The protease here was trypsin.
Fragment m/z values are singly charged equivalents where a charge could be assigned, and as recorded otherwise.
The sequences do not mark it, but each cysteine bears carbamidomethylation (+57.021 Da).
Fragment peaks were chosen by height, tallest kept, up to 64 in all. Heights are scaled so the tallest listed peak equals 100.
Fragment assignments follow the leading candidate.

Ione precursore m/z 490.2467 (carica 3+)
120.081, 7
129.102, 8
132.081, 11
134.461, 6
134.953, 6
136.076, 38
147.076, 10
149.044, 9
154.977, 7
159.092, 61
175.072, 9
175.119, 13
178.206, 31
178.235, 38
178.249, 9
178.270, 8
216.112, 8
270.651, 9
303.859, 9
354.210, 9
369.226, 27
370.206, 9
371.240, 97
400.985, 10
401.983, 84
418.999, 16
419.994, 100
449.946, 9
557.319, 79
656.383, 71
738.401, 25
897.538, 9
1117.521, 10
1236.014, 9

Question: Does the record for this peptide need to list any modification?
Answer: Yes, specifically oxidation on M5.

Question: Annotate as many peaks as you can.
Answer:
175.12 y1
371.24 y3
557.32 y4
656.38 y5
897.54 y7
175.07 b2
354.21 y3-NH3
270.65 y4-NH3 2+
147.08 a2
136.08 immonium Y
159.09 immonium W

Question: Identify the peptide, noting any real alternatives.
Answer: SSYSM(ox)LQVWPVR
Estimated confidence: very high

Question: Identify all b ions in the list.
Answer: b2.